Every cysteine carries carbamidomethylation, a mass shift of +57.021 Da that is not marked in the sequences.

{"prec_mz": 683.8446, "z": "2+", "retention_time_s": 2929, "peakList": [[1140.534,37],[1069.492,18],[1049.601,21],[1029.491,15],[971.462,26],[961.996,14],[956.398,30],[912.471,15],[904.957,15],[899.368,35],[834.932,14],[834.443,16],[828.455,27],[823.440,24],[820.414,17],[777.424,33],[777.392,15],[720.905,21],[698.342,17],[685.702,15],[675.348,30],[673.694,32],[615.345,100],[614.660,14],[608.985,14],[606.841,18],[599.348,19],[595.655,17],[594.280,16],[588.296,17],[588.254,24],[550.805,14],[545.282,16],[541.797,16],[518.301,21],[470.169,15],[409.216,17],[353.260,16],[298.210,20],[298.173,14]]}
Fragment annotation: y9 at 899.368, y10 +G at 956.398, y11 +L at 1069.492, y12 +A at 1140.534, b3 +LIA at 298.210
Best hit: LIALGYDSGSADGK
Est. probability: 90%
Alternatives: n/a
Calculated mass: 1365.6776 Da; Intensity explained: 16%; Protein: Regulator of chromosome condensation, RCC1 (Fjoh_1189, A5FKP6); Protein positions: 1119-1132; Neutral mass: 1365.675 Da

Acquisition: Species: Flavobacterium johnsoniae. Sample details: medium: CYE medium. The sample was digested using trypsin. Instrument for these spectra: timsTOF Pro.